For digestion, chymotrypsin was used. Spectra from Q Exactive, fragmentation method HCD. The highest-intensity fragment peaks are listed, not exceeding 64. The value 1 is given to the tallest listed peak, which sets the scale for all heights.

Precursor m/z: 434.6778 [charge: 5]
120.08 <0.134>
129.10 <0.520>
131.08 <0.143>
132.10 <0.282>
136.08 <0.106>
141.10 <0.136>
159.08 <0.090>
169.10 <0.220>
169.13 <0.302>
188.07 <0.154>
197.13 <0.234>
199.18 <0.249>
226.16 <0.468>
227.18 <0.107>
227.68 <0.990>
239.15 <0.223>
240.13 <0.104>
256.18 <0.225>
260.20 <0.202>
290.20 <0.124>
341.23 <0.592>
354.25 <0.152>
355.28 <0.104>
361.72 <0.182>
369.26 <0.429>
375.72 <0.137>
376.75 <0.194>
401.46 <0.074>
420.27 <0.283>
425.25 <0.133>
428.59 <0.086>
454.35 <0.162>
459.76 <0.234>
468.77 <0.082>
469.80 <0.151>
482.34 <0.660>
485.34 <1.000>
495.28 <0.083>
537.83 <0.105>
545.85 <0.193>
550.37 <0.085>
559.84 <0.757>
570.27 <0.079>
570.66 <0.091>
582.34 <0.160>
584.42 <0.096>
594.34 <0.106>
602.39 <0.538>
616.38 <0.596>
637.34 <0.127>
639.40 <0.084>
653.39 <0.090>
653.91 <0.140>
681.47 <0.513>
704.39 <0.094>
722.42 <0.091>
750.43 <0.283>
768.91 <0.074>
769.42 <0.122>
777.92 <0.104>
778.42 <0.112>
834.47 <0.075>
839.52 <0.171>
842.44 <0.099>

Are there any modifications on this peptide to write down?
No, none.

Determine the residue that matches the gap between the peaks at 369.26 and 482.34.
Subtraction gives 113.08, which matches the residue mass of leucine or isoleucine (L/I) (113.08).

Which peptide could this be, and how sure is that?
* VRLIPAPRGTGIVSAPVPKKL: near certain, 99%

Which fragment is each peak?
132.10,y1
260.20,y2
485.34,y4
584.42,y5
681.47,y6
341.23,y6++
376.75,y7++
420.27,y8++
469.80,y9++
256.18,b2
369.26,b3
482.34,b4
290.20,b5++
559.84,b11++
616.38,b12++
545.85,y11-H2O++
239.15,b2-NH3
120.08,b2-NH3++
454.35,a4
131.08,int GT-CO
141.10,int PA-CO
159.08,int GT
169.10,int PA
169.13,int PV-CO
197.13,int PV
199.18,int LI-CO
226.16,int PK
227.18,int LI
354.25,int PKK
550.37,int PVPKK
582.34,int PRGTGI